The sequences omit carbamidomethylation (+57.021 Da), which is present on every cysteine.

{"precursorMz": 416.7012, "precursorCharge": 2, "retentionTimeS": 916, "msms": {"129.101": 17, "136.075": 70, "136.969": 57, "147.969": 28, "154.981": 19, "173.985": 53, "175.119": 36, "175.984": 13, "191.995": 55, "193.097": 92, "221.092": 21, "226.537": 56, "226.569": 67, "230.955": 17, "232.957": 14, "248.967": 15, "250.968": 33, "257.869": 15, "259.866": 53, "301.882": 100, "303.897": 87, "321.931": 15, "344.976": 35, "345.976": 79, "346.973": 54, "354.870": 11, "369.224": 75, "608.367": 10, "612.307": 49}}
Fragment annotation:
imm(Y) 136.075
y1 175.119
a2 193.097
b2 221.092
y3 369.224
y5 612.307
Best candidate: GYNEPPR, 70%
Precursor neutral mass: 831.388 Da

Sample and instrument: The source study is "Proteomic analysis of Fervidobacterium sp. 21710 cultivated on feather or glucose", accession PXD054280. Sample details: organism: Fervidobacterium sp; strain: DSM 21710; genome: CP126500. Digest: trypsin. Instrument of acquisition: Orbitrap Exploris 480.